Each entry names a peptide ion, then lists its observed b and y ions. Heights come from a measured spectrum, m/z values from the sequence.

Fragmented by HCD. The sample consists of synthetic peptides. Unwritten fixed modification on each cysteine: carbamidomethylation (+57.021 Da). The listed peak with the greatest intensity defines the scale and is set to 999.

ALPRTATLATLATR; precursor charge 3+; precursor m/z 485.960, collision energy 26
996.584 (34) "b10"
895.536 (72) "b9"
846.504 (7) "y8"
824.499 (136) "b8"
745.457 (28) "y7"
711.415 (204) "b7"
692.917 (5) "y13 2+"
641.380 (12) "b13 2+"
636.375 (999) "y12 2+"
632.373 (219) "y6"
610.367 (33) "b6"
587.849 (8) "y11 2+"
561.336 (373) "y5"
539.330 (7) "b5"
498.795 (29) "b10 2+"
460.288 (229) "y4"
448.272 (33) "b9 2+"
438.282 (4) "b4"
412.753 (41) "b8 2+"
373.232 (7) "y7 2+"
356.211 (51) "b7 2+"
347.204 (335) "y3"
316.690 (14) "y6 2+"
305.687 (7) "b6 2+"
281.171 (57) "y5 2+"
276.167 (52) "y2"
230.648 (31) "y4 2+"
185.128 (163) "b2"
175.119 (36) "y1"

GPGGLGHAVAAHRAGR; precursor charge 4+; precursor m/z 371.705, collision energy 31
665.366 (40) "y14 2+"
608.344 (35) "y12 2+"
551.802 (450) "y11 2+"
523.292 (282) "y10 2+"
476.264 (34) "y15 3+"
454.762 (999) "y9 2+"
443.913 (390) "y14 3+"
437.234 (38) "b15 3+"
424.906 (98) "y13 3+"
419.244 (436) "y8 2+"
405.899 (39) "y12 3+"
382.208 (35) "b5"
369.710 (178) "y7 2+"
368.204 (198) "y11 3+"
349.197 (281) "y10 3+"
334.191 (62) "y6 2+"
303.178 (70) "y3"
298.672 (31) "y5 2+"
212.103 (59) "b3"
175.119 (243) "y1"
155.081 (165) "b2"

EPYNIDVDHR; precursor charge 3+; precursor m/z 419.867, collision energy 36
868.427 (35) "y7"
754.384 (75) "y6"
641.300 (268) "y5"
526.273 (153) "y4"
427.205 (119) "y3"
377.696 (13) "y6 2+"
321.154 (18) "y5 2+"
312.178 (999) "y2"
263.640 (38) "y4 2+"
214.106 (18) "y3 2+"
175.119 (352) "y1"
156.593 (35) "y2 2+"

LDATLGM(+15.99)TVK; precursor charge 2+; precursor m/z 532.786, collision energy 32
951.482 (480) "y9"
836.455 (664) "y8"
765.417 (455) "y7"
664.370 (635) "y6"
551.286 (774) "y5"
514.287 (9) "b5"
494.264 (46) "y4"
401.203 (110) "b4"
347.229 (80) "y3"
332.689 (27) "y6 2+"
300.155 (216) "b3"
246.181 (45) "y2"
229.118 (999) "b2"
147.113 (89) "y1"

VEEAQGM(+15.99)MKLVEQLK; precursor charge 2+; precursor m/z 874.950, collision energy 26
1192.643 (423) "y10"
1133.533 (404) "b10"
825.415 (303) "y14 2+"
760.894 (999) "y13 2+"
745.355 (282) "b13 2+"
729.451 (358) "y6"
696.373 (932) "y12 2+"
660.854 (290) "y11 2+"
616.366 (342) "y5"
517.298 (754) "y4"
388.255 (660) "y3"
358.161 (357) "b3"
260.197 (813) "y2"
229.118 (972) "b2"
147.113 (789) "y1"